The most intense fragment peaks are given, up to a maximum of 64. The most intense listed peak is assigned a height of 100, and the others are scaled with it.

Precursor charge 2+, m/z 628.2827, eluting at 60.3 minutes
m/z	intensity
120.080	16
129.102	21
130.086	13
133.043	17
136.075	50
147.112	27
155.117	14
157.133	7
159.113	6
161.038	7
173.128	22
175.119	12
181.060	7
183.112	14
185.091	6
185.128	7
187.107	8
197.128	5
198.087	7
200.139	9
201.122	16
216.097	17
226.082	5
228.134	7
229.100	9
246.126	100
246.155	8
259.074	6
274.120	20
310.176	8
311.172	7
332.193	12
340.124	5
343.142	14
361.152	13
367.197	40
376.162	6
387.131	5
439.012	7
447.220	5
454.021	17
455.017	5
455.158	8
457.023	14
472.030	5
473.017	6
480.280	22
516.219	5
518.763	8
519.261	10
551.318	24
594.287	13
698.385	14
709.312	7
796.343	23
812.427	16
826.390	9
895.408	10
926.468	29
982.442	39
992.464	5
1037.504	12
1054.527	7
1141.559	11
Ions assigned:
y1 +K: 147.11
y3 +NA: 332.19
y4 +D: 447.22
y5 +F: 594.29
y6 +D: 709.31
y7 +S: 796.34
y8 +V: 895.41
y9 +S: 982.44
b2 +C[Carbamidomethyl]L: 274.12
b3 +S: 361.15
y1-H2O: 129.10
y1-NH3: 130.09
y2-H2O: 200.14
y2-NH3: 201.12
b3-H2O: 343.14
a1: 133.04
a2: 246.13
imm(F): 120.08
Putative IDs: {"C[Carbamidomethyl]LSVSDFDNAK": "high"}
Calculated monoisotopic mass: 1254.5551 Da
Precursor mass error: -3.3 ppm
Bonds covered: 8 of 10
Protein: Proto-oncogene tyrosine-protein kinase Src (SRC, P12931)
Position in protein: 188-198
Organism: Homo sapiens
Observed mass: 1254.551 Da

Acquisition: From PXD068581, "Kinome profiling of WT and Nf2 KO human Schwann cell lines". The biological material was derived from Homo sapiens. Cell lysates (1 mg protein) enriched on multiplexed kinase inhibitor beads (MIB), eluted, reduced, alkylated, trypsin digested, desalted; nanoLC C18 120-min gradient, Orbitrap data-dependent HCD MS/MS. Conditions of this sample: strain: hTERT ipn02.3 2lambda Schwann cell line; material: cultured Schwann cells; genotype: NF2 knockout; clone: NF2 knockout clone 3; medium: DMEM with 10% fetal bovine serum; extract: multiplexed kinase inhibitor bead (MIB) enrichment. Proteins were digested with trypsin. Instrument = Q Exactive HF; fragmentation = HCD.